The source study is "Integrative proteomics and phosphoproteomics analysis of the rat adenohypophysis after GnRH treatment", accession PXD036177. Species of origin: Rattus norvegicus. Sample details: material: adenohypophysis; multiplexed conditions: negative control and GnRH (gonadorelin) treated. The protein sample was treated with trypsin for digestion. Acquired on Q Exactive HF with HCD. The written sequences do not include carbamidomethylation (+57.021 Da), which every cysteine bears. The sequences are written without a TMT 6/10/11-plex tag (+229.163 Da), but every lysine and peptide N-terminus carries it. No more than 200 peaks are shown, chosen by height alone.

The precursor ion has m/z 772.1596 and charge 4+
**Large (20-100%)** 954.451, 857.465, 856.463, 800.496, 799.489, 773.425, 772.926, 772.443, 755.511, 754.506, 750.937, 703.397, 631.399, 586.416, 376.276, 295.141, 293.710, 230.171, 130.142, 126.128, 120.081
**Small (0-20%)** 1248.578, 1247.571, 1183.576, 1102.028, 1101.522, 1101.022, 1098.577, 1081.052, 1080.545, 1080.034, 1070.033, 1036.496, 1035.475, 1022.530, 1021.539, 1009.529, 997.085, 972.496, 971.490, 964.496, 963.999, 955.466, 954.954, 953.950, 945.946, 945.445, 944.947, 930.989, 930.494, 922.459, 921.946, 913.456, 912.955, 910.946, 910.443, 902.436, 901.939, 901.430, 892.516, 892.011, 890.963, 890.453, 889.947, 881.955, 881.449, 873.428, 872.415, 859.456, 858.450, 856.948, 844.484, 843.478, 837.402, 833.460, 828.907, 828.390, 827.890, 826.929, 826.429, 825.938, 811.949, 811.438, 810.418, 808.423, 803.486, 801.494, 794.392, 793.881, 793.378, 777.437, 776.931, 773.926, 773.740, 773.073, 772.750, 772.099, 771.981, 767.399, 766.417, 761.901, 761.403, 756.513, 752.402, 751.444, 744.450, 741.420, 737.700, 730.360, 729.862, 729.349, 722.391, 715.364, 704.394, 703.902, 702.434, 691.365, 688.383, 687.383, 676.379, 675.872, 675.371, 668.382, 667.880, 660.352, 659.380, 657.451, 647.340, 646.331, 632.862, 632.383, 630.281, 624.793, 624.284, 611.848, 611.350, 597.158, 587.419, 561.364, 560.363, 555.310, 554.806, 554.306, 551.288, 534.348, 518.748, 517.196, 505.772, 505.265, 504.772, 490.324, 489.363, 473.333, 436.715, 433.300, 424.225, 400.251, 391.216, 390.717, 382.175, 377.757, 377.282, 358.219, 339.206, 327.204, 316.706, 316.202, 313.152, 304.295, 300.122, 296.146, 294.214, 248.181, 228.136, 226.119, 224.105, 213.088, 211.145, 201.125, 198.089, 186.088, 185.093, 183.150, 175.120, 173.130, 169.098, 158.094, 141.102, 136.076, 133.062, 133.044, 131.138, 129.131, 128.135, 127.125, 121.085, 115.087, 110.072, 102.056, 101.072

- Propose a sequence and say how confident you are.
  M(ox)TEQHYPDPIQSFSPQSIPAPLK
ID confidence: almost certain, 99%

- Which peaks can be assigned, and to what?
  376.276 (y1), 489.363 (y2), 586.416 (y3), 293.710 (y3(2+)), 657.451 (y4), 754.506 (y5), 377.757 (y5(2+)), 750.937 (y12(2+)), 872.415 (b5), 436.715 (b5(2+)), 1035.475 (b6), 1247.571 (b8), 624.284 (b8(2+)), 729.349 (b10(2+)), 793.378 (b11(2+)), 953.950 (b14(2+)), 827.890 (b12-H2O(2+)), 901.430 (b13-H2O(2+)), 944.947 (b14-H2O(2+)), 1101.022 (b17-H2O(2+)), 295.141 (int. SPQ-H2O), 313.152 (int. SPQ), 339.206 (int. PIQ), 551.288 (int. PDPIQ), 101.072 (imm Q), 102.056 (imm E), 110.072 (imm H), 120.081 (imm F), 136.076 (imm Y), 230.171 (intact tag), 126.128 (tag reporter), 127.125 (tag reporter), 128.135 (tag reporter), 129.131 (tag reporter), 130.142 (tag reporter), 131.138 (tag reporter), 121.085 (imm F isotope), 294.214 (y3(2+) isotope), 296.146 (int. SPQ-H2O isotope), 377.282 (y1 isotope), 587.419 (y3 isotope), 751.444 (y12(2+) isotope), 755.511 (y5 isotope), 756.513 (y5 2nd isotope), 793.881 (b11(2+) isotope), 828.390 (b12-H2O(2+) isotope), 901.939 (b13-H2O(2+) isotope), 902.436 (b13-H2O(2+) 2nd isotope), 945.445 (b14-H2O(2+) isotope), 945.946 (b14-H2O(2+) 2nd isotope), 954.451 (b14(2+) isotope), 954.954 (b14(2+) 2nd isotope), 1101.522 (b17-H2O(2+) isotope), 1102.028 (b17-H2O(2+) 2nd isotope), 1248.578 (b8 isotope)

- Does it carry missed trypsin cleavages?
  None present.